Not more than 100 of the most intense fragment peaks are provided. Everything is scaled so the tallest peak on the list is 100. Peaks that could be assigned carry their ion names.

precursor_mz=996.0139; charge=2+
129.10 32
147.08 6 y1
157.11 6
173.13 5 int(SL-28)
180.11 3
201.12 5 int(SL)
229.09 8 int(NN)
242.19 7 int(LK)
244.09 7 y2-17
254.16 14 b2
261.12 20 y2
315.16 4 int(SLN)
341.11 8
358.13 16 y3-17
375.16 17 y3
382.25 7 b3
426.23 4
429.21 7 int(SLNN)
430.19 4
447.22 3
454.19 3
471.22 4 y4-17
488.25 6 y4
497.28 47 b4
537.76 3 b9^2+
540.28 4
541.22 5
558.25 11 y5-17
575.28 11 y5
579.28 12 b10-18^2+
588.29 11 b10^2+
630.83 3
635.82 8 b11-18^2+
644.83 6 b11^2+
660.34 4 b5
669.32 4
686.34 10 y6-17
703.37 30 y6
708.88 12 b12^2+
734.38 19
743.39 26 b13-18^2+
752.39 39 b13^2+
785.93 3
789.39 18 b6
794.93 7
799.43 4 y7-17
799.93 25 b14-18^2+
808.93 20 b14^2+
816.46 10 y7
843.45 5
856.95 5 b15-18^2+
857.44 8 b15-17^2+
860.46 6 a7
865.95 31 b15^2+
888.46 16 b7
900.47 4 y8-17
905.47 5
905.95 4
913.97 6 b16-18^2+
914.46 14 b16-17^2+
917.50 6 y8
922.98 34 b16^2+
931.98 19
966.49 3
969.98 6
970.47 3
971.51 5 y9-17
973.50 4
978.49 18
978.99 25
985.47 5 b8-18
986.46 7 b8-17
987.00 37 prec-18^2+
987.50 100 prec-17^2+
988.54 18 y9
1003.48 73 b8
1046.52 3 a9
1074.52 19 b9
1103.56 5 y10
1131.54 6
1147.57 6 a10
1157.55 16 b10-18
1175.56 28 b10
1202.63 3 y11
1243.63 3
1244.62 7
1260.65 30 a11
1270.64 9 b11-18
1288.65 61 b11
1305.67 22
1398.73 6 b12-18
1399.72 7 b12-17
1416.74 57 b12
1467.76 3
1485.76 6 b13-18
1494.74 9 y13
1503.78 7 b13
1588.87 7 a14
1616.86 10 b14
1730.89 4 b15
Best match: RPKDYEVDATLKSLNNQ (prob. 99%)
Modified residues: none
Molecular formula: C85H139N25O30
Theoretical neutral mass: 1990.0120 Da
Share of listed intensity explained: 82%
Cleavages seen: 15 of 16
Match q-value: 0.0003
Neutral mass: 1990.013 Da
Order not fixed by the main ion series: R1-P2

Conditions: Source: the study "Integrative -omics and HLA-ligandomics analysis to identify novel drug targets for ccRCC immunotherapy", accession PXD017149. The sample derives from Homo sapiens. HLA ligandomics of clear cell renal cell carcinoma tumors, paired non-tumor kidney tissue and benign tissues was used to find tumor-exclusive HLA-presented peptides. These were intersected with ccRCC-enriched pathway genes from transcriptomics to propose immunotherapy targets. Sample conditions: material: tumor tissue; clinical group: clear cell renal cell carcinoma; extract: HLA class II peptides (Tü39 and L243 immunoprecipitation). Take into account that no protease digestion was applied to these peptides. Which instrument and fragmentation? LTQ Orbitrap and HCD.